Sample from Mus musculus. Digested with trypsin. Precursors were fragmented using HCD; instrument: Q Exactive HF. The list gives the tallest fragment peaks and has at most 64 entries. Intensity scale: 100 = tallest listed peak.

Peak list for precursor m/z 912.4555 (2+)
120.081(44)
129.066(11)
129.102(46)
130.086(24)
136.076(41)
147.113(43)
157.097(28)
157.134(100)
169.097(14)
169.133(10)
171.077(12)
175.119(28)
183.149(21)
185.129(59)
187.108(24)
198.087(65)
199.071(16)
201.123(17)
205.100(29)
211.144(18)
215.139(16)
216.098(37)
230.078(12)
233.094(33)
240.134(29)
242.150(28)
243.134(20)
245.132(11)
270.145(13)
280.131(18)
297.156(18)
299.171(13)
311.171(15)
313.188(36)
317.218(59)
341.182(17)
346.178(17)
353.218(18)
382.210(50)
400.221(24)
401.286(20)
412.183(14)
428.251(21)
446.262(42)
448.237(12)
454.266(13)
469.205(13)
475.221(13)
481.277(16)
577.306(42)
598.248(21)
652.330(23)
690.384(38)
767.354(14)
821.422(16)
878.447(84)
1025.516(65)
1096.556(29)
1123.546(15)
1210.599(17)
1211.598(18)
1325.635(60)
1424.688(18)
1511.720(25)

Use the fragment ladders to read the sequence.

For the precursor at m/z 912.4555 in charge state 2+, the neutral mass is 1822.896 Da.

y series, read from the C-terminus, beginning at water plus a proton (19.018):
y1 147.113: +128.095 = K
y3 317.218: +170.105 = a gap that could be A + V, or G + L/I
y4 446.262: +129.044 = E
y5 577.306: +131.044 = M
y6 690.384: +113.078 = L/I
y7 821.422: +131.038 = M
y8 878.447: +57.025 = G
y9 1025.516: +147.069 = F
y10 1096.556: +71.040 = A
y11 1210.599: +114.043 = N
y12 1325.635: +115.036 = D
y13 1424.688: +99.053 = V
y14 1511.720: +87.032 = S
From the final y ion to the whole peptide (MH+): 312.18 = perhaps R + R

The b series goes from the N-terminus, and its starting value is a proton (1.007):
b2 185.129: +184.122 = a gap that could be A + L/I
b3 313.188: +128.059 = Q
b4 400.221: +87.033 = S

Putting the steps together: {184.122}QSVDNAFGMLME{170.105}K. This is not a full sequence. I and L are not distinguished.

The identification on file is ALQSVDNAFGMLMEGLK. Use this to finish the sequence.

184.122 = AL (calculated 184.121)
170.105 = GL (calculated 170.106)
The peptide's calculated mass is 1822.896 Da.

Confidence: confident, 99%
Fragment assignments: 147.113 -> y1; 317.218 -> y3; 446.262 -> y4; 577.306 -> y5; 690.384 -> y6; 821.422 -> y7; 878.447 -> y8; 1025.516 -> y9; 1096.556 -> y10; 1210.599 -> y11; 1325.635 -> y12; 1424.688 -> y13; 1511.720 -> y14; 185.129 -> b2; 313.188 -> b3; 400.221 -> b4; 129.102 -> y1-H2O; 130.086 -> y1-NH3; 428.251 -> y4-H2O; 382.210 -> b4-H2O; 481.277 -> b5-H2O; 157.134 -> a2; 169.097 -> SV-H2O internal; 187.108 -> SV internal; 198.087 -> QS-H2O internal; 216.098 -> QS internal; 230.078 -> DN internal; 242.150 -> LQ internal; 245.132 -> ML internal; 120.081 -> imm F; 1211.598 -> y11 isotope